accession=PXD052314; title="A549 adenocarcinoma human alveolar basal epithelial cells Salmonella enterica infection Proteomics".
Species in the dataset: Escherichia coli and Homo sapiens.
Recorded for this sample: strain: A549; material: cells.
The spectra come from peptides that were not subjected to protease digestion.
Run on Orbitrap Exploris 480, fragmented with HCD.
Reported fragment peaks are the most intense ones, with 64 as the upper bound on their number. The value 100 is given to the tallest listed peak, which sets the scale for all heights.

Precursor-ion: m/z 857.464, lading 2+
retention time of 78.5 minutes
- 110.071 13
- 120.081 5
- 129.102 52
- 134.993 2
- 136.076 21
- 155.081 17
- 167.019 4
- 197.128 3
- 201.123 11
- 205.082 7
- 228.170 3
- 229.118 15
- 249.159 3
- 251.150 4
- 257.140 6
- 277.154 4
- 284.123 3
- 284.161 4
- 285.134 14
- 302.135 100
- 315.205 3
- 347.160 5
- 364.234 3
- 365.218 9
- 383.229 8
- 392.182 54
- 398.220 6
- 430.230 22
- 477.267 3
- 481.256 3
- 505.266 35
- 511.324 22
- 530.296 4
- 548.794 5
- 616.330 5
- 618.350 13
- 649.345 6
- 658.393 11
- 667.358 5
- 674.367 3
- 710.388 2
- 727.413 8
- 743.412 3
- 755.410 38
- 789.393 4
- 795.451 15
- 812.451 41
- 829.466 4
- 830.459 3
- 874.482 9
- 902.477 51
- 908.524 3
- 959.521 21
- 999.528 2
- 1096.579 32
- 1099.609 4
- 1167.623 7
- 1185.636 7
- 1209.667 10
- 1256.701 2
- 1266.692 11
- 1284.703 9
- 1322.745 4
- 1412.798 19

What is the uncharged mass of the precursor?
The neutral mass is 1712.913 Da, from (m/z − 1.00728) × 2.

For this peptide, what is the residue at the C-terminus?
E, glutamate.

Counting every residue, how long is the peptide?
A total of 15 residues.

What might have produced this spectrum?
#1 DLYLIHFPVSVKPGE (very strong)

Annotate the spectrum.
imm H: 110.071
imm F: 120.081
imm Y: 136.076
int PG: 155.081
int PV: 197.128
a2+: 201.123
y2+: 205.082
int VK: 228.170
b2+: 229.118
int LY-CO: 249.159
int IH: 251.150
int HF-CO: 257.140
int LY: 277.154
y3-H2O+: 284.123
int PVS: 284.161
int HF: 285.134
y3+: 302.135
int SVK: 315.205
int LIH: 364.234
int PVSV: 383.229
b3+: 392.182
y8-NH3++: 398.220
y4+: 430.230
a4+: 477.267
int HFPV: 481.256
b4+: 505.266
int PVSVK: 511.324
y10++: 548.794
y6+: 616.330
b5+: 618.350
a6+: 727.413
y13++: 743.412
b6+: 755.410
y8+: 812.451
a7+: 874.482
b7+: 902.477
y9+: 959.521
b8+: 999.528
y10+: 1096.579
b10-H2O+: 1167.623
b10+: 1185.636
y11+: 1209.667
a11+: 1256.701
b11-H2O+: 1266.692
b11+: 1284.703
y12+: 1322.745
b12+: 1412.798

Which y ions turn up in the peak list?
y2, y3, y4, y6, y8, y9, y10, y11, y12 and y13.